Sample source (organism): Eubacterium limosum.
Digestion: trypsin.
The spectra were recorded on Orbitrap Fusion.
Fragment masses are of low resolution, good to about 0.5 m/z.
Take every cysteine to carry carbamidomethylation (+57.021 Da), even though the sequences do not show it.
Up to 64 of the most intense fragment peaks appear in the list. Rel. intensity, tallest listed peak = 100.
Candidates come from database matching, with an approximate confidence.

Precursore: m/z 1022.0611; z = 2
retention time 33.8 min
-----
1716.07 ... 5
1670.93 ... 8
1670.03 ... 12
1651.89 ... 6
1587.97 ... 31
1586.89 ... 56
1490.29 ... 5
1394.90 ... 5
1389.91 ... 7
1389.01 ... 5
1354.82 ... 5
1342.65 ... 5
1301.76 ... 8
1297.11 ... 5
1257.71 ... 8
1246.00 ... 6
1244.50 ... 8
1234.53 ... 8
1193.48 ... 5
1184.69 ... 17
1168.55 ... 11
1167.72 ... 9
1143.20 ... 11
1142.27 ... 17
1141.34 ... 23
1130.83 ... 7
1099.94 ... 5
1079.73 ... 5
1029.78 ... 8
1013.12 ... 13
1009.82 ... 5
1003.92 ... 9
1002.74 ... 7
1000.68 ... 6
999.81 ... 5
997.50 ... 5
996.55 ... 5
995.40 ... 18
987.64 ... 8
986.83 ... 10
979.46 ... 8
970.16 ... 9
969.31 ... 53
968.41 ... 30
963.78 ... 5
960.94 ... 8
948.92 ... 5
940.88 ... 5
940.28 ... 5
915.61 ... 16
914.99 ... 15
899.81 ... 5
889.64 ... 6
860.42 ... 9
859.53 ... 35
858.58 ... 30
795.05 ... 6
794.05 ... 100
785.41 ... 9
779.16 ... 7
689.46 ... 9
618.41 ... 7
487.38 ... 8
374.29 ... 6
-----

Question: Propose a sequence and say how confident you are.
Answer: TIIEPTSGNTGIGLAMIGAVK
Match confidence: 99%

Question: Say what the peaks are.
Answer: 374.29 y4, 487.38 y5 +I, 618.41 y6 +M, 689.46 y7 +A, 859.53 y9 +GL, 1029.78 y11 +GI, 1130.83 y12 +T, 1301.76 y14 +GN, 1586.89 y17 +PTS, 794.05 y17++, 1716.07 y18 +E, 858.58 y18++, 914.99 y19++ +I, 1184.69 b12, 1354.82 b14 +GL, 1670.03 b17 +AMI, 1167.72 b12-NH3, 1651.89 b17-H2O, 1013.12 p-H2O++, 860.42 y9 iso1, 1587.97 y17 iso1, 1670.93 b17 iso1